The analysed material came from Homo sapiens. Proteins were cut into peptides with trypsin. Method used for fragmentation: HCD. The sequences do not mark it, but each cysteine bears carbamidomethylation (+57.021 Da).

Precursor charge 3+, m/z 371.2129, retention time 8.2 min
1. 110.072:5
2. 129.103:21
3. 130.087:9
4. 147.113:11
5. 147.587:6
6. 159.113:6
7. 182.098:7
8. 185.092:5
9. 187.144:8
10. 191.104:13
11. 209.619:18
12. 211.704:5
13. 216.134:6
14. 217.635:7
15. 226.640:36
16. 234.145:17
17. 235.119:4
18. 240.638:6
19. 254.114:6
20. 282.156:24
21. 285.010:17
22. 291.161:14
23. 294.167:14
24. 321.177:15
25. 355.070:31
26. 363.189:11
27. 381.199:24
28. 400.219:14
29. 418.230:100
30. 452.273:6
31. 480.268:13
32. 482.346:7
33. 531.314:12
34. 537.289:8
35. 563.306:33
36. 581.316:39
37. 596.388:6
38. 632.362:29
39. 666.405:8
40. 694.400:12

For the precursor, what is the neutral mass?
Applying (m/z − 1.00728) × 3 yields 1110.617 Da.

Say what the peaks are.
y1	147.113
y2	234.145
y3	321.177
y4	418.230
y4(2+)	209.619
y5	531.314
y6	632.362
b2	294.167
b2(2+)	147.587
b3	381.199
b3(2+)	191.104
b4	480.268
b4(2+)	240.638
b5	581.316
b5(2+)	291.161
b6	694.400
y1-H2O	129.103
y1-NH3	130.087
y2-H2O	216.134
y4-H2O	400.219
b3-H2O	363.189
b3-H2O(2+)	182.098
b5-H2O	563.306
b5-H2O(2+)	282.156
a4	452.273
a6	666.405
PS internal	185.092
imm(H)	110.072

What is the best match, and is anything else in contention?
- RHSVTLPSSK - near certain

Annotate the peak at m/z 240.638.
That's b4(2+) at m/z 240.638, in other words the first 4 residues (RHSV), charge 2+.

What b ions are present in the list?
b2, b3, b4, b5 and b6.

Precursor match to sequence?
The calculated m/z comes out at 371.2121, for an error of +2.1 ppm.

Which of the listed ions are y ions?
y1, y2, y3, y4, y5 and y6.